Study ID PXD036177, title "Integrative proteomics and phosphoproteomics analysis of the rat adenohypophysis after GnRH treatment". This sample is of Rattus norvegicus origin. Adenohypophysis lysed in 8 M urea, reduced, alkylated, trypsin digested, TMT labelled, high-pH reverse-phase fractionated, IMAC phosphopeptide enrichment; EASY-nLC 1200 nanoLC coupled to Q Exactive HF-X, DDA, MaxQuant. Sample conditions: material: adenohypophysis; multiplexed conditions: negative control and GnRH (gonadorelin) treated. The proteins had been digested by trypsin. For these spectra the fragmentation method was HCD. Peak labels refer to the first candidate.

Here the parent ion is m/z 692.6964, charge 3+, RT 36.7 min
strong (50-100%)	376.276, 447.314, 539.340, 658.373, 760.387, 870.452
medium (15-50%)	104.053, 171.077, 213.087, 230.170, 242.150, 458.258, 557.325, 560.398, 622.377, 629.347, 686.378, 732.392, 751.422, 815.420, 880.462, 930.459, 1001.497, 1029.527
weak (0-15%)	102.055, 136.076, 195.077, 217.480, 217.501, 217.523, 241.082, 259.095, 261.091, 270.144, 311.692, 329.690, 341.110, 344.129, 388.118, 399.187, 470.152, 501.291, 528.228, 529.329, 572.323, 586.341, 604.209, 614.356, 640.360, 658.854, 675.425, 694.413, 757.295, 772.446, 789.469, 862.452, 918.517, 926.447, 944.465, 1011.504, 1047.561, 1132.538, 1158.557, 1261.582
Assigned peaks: 376.276 y1 +K(tmt), 447.314 y2 +A, 560.398 y3 +L, 675.425 y4 +D, 789.469 y5 +N, 918.517 y6 +E, 1047.561 y7 +E, 658.854 y10^2+ +P(ox)GV, 501.291 b3 +(tmt)-VGD, 572.323 b4 +A, 629.347 b5 +G, 760.387 b6 +M, 930.459 b8 +P(ox)G, 1029.527 b9 +V, 1158.557 b10 +E, 772.446 y5-NH3, 732.392 a6, 270.144 internal P(ox)GV, 399.187 internal P(ox)GVE, 528.228 internal P(ox)GVEE, 102.055 imm(E), 104.053 imm(M), 230.170 whole tag
Matches:
1) (tmt)-VGDAGMP(ox)GVEENDLAK(tmt) - 0.75
2) (tmt)-VGDAGM(ox)PGVEENDLAK(tmt) - 0.20
The doubt is over which residue is modified.
Probable second peptide in the scan: (tmt)-NNVTPDMMEEM(ox)YK(tmt) [z=3] - 458.258 b2, 539.340 y2, 557.325 b3, 658.373 b4, 686.378 y3, 815.420 y4, 870.452 b6, 944.465 y5, 1001.497 b7, 1132.538 b8, 1261.582 b9